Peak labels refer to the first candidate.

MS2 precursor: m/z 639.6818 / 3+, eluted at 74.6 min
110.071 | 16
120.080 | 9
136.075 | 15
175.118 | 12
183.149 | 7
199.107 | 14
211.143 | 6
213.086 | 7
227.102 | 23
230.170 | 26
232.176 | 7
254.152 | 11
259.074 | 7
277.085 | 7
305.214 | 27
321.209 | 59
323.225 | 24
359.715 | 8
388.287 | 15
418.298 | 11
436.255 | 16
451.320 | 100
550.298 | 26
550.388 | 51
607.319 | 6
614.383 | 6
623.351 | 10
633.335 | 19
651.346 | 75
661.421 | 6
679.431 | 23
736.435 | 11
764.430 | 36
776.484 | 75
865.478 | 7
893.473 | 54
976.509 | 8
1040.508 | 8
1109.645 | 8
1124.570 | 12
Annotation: 451.32 (y1), 550.39 (y2), 679.43 (y3), 776.48 (y4), 436.26 (b1), 550.30 (b2), 651.35 (b3), 764.43 (b4), 893.47 (b5), 1040.51 (b6), 661.42 (y3-H2O), 633.34 (b3-H2O), 976.51 (b6-CH4SO), 623.35 (a3), 736.44 (a4), 865.48 (a5), 199.11 (TP internal), 227.10 (PE internal), 259.07 (EM(+15.99)-H2O internal), 277.09 (EM(+15.99) internal), 305.21 (tag ion)
Candidates, best first:
1. (+304.21)-MNTLEM(+15.99)TPEVK(+304.21), probability 0.99
PTMs: a TMTpro tag on the N-terminus, oxidation on M6 and a TMTpro tag on K11 | Elemental formula: C70[13C]14H143N15[15N]4O26S2 | Calculated monoisotopic mass: 1916.0244 Da | Mass error: -0.4 ppm | Share of listed intensity explained: 69% | Bonds covered: 10 of 10 | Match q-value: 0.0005 | Source protein: Heme oxygenase 1 (Hmox1, P14901) | Species: Mus musculus | Neutral mass: 1916.024 Da

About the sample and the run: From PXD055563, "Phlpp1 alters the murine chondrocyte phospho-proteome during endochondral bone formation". The sample under study is from Mus musculus. Recorded for this sample: material: chondrocytes; extract: total protein (unenriched); fraction: 02. The digest was prepared with trypsin. The mass spectrometer was Orbitrap Fusion Lumos.